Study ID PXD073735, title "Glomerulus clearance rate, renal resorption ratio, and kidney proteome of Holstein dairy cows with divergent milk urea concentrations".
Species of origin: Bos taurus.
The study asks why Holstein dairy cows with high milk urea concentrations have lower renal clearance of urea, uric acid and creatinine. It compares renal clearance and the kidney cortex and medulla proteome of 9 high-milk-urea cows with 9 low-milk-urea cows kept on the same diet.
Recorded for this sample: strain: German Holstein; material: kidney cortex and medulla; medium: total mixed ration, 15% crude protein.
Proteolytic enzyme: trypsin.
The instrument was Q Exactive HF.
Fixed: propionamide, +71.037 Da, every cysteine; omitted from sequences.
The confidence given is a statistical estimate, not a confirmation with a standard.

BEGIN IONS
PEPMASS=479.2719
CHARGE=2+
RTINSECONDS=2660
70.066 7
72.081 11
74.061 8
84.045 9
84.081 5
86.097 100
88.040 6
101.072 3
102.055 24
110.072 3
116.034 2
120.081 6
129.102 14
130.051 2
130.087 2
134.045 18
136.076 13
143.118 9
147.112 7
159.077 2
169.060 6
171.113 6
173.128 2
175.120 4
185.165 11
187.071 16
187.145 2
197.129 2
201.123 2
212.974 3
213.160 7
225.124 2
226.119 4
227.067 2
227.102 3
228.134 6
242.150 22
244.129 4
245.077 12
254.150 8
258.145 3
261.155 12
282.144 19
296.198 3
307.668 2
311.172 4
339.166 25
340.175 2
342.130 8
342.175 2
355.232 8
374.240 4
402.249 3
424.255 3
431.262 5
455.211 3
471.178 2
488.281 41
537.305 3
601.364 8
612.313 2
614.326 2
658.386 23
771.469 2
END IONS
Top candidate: EGLGLGGLNK - 99%
Modifications: none
Chemical formula: C41H72N12O14
Monoisotopic mass: 956.5291 Da
Explained intensity: 62%
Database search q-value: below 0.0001
Protein match: Mitochondrial 2-oxodicarboxylate carrier (SLC25A21, A0JN87)
Residues: 161-170
Protein's organism: Bos taurus
Neutral mass: 956.529 Da
Residues whose order the peaks leave open: E1-G2
Explained peaks:
m/z 147.112: y1+
m/z 261.155: y2+
m/z 374.240: y3+
m/z 431.262: y4+
m/z 488.281: y5+
m/z 601.364: y6+
m/z 658.386: y7+
m/z 771.469: y8+
m/z 187.071: b2+
m/z 129.102: y1-H2O+
m/z 130.087: y1-NH3+
m/z 244.129: y2-NH3+
m/z 169.060: b2-H2O+
m/z 282.144: b3-H2O+
m/z 339.166: b4-H2O+
m/z 102.055: a1+
m/z 159.077: a2+
m/z 143.118: internal GL-CO
m/z 171.113: internal GL
m/z 228.134: internal LN
m/z 342.175: internal GGLN
m/z 84.045: immonium E-H2O
m/z 84.081: immonium K-NH3
m/z 86.097: immonium L/I